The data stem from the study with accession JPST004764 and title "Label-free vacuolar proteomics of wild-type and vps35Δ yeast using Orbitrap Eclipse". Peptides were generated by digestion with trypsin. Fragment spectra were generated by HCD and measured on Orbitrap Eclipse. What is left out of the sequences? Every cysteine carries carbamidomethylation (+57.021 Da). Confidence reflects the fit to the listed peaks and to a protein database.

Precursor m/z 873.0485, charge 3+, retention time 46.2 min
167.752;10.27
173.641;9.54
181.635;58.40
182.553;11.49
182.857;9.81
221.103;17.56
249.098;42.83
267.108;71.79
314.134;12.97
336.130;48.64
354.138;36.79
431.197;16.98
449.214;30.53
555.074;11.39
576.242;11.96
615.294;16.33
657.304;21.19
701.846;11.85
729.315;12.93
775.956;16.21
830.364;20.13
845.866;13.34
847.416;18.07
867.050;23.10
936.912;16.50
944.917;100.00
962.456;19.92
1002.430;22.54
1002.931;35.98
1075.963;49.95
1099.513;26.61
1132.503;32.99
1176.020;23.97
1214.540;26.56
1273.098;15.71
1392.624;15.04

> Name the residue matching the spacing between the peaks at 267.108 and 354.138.
The match is serine (S): gap 87.030, residue mass 87.032.

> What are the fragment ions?
y6 at 847.42; y7 at 962.46; y8 at 1099.51; y9 at 1214.54; y10++ at 657.30; y13++ at 845.87; y15++ at 944.92; y16++ at 1002.43; y17++ at 1075.96; y18++ at 1132.50; y19++ at 1176.02; b2 at 267.11; b3 at 354.14; b6 at 729.32; b2-H2O at 249.10; b3-H2O at 336.13; b4-H2O at 449.21; prec-H2O+++ at 867.05; DPT internal at 314.13; y16++ iso1 at 1002.93

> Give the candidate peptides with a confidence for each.
EHSLFDPTDFDVDHDCHVIYR
Confidence in the match: 0.99

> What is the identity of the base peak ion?
m/z 944.917, ion y15++, the last 15 residues (PTDFDVDHDCHVIYR), charge 2+.

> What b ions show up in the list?
b2, b3 and b6.

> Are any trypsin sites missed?
No missed cleavages.